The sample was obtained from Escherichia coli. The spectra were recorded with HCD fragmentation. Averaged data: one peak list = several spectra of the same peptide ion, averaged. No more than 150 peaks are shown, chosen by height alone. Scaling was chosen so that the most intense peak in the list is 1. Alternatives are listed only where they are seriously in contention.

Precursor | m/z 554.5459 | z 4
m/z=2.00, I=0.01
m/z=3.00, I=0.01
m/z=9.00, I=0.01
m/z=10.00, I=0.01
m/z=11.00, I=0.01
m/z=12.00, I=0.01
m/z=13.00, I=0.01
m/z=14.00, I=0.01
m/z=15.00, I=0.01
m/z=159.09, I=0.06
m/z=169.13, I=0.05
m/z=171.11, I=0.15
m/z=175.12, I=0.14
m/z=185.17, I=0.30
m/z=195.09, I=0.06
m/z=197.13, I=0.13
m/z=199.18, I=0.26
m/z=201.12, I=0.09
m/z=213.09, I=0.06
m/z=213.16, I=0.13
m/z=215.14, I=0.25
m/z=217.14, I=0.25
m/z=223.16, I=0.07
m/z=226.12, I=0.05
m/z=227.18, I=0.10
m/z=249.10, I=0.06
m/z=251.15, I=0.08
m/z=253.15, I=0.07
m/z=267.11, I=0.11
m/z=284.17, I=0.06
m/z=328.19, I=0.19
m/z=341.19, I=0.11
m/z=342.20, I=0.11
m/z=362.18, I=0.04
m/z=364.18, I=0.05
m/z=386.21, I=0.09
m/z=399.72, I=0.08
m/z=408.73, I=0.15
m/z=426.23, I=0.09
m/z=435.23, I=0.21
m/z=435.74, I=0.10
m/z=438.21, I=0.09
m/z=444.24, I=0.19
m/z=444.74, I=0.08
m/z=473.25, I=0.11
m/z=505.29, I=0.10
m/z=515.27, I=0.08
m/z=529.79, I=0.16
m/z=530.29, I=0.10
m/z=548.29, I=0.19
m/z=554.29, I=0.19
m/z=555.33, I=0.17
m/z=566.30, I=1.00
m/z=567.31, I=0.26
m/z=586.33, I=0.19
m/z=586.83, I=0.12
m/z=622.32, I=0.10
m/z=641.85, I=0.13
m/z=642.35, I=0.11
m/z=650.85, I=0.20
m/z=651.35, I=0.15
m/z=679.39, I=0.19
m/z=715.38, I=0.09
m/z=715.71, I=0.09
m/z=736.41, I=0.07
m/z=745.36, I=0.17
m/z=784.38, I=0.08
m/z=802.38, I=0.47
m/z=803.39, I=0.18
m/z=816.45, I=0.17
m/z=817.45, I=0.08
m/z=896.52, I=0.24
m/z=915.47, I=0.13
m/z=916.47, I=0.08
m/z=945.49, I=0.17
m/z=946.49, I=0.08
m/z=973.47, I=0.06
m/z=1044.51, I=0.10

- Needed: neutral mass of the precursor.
  In daltons, 2214.154, from (m/z − 1.00728) × 4.

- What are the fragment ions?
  {"284.17": "y2", "341.19": "y3", "566.30": "y5", "679.39": "y6", "816.45": "y7", "408.73": "y7(2+)", "945.49": "y8", "473.25": "y8(2+)", "529.79": "y9(2+)", "586.33": "y10(2+)", "650.85": "y11(2+)", "715.38": "y19(3+)", "386.21": "b4", "745.36": "b7", "802.38": "b8", "915.47": "b9", "1044.51": "b10", "641.85": "y11-H2O(2+)", "515.27": "b5-H2O", "364.18": "b7-H2O(2+)", "784.38": "b8-H2O", "171.11": "int. GL", "195.09": "int. GH", "199.18": "int. LI-CO", "213.09": "int. PD", "223.16": "int. HI-CO", "226.12": "int. PQ", "227.18": "int. LI", "249.10": "int. EH-H2O", "251.15": "int. HI", "267.11": "int. EH", "530.29": "y9(2+) M+1", "567.31": "y5 M+1", "586.83": "y10(2+) M+1", "642.35": "y11-H2O(2+) M+1", "651.35": "y11(2+) M+1", "715.71": "y19(3+) M+1", "803.39": "b8 M+1", "817.45": "y7 M+1", "916.47": "b9 M+1", "946.49": "y8 M+1"}

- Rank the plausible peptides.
  AGTRFPDGLELIEHIPQGHK, probability 0.99